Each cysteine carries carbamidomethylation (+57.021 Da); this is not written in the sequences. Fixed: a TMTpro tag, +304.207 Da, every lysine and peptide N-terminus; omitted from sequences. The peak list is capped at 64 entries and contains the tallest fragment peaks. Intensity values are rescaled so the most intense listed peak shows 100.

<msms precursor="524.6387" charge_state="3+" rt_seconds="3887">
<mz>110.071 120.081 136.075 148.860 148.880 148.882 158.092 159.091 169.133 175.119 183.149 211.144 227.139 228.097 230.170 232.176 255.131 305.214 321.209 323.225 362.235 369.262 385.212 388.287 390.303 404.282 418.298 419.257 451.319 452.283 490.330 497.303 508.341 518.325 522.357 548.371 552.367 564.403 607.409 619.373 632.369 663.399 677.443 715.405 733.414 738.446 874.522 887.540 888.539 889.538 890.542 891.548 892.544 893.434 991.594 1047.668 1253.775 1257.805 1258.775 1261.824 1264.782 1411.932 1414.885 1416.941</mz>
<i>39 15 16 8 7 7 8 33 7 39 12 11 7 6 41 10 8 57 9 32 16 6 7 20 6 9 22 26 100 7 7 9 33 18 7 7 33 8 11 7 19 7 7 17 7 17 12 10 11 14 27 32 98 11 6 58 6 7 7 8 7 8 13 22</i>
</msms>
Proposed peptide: NVNTTWTK
Assignment confidence: near certain, 99%
Chemical formula: C58[13C]14H116N14[15N]4O20
Monoisotopic mass: 1570.8964 Da
Precursor error: -1.4 ppm
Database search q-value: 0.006
Protein match: Utrophin (Utrn, E9Q6R7)
Position in protein: 2166-2173
Taxon: Mus musculus
Neutral mass: 1570.894 Da
Residues the ladder does not order: none
Peak assignments: {"159.091": "Imm-W", "305.214": "whole tag", "419.257": "b1", "451.319": "y1", "490.330": "a2", "518.325": "b2", "552.367": "y2", "632.369": "b3", "715.405": "b4-H2O", "733.414": "b4", "738.446": "y3"}

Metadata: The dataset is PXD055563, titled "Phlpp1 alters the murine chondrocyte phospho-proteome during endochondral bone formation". The sample comes from Mus musculus. Sample conditions: material: chondrocytes; extract: total protein (unenriched); fraction: 01. Cleavage enzyme: trypsin. These spectra were measured on Orbitrap Fusion Lumos.